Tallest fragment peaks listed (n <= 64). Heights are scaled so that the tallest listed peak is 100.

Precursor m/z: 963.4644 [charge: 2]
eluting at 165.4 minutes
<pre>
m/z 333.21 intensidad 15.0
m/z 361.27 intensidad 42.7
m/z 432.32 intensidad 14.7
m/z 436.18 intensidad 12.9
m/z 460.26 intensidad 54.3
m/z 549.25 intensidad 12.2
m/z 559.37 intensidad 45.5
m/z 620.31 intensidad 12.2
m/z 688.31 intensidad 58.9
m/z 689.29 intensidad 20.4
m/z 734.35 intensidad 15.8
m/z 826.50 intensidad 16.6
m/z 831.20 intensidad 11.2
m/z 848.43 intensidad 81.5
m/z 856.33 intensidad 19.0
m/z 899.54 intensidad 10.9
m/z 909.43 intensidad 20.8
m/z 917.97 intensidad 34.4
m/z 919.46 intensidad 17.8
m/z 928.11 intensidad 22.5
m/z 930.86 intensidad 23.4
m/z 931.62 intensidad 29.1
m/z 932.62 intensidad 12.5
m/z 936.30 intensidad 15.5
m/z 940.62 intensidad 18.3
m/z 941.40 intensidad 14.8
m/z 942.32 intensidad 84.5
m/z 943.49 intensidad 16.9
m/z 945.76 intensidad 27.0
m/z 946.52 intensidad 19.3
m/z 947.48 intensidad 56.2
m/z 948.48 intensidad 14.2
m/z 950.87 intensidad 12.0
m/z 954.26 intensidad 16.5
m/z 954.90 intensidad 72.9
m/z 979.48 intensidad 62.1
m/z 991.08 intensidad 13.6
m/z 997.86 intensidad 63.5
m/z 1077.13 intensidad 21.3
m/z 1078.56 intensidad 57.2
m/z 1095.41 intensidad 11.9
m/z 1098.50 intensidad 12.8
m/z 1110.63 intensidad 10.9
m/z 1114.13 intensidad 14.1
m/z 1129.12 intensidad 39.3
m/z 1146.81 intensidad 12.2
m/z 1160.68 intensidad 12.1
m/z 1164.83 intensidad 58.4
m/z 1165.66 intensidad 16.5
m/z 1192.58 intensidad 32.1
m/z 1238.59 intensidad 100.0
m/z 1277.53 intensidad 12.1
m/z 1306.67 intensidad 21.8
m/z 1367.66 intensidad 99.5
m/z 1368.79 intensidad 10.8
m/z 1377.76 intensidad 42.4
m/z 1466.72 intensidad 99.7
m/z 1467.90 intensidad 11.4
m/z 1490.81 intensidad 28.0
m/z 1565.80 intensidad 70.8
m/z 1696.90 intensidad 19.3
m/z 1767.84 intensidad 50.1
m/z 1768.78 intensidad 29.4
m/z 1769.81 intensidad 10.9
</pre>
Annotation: a1 333.21, b1 361.27, a2 432.32, y3 436.18, b2 460.26, y4 549.25, b3 559.37, y5 620.31, b4 688.31, b4 13C 689.29, y6 734.35, y7 or b5 848.43, a6 919.46, b6 947.48, b6 13C 948.48, p-H2O++ 954.90, y8 979.48, y9 1078.56, b8 1192.58, y10 1238.59, b9 1306.67, y11 1367.66, y11 13C 1368.79, b10 1377.76, y12 1466.72, y12 13C 1467.90, b11 1490.81, y13 1565.80
First choice: (+229.16)-MVVEC(+57.02)VMNNAIC(+57.02)TR
Est. probability: 0.99
Modified residues: a TMT 6/10/11-plex tag on the N-terminus, carbamidomethylation on C5 and carbamidomethylation on C12 | Explained intensity: 59% | Bonds covered: 10 of 13 | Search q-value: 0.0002 | Protein's organism: Rattus norvegicus | Observed mass: 1924.914 Da

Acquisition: Material from Rattus norvegicus was analysed. The enzyme used for digestion was trypsin. Fragmentation: CID; instrument: Orbitrap Fusion Lumos. MS2 resolution: low (0.5 m/z tolerance).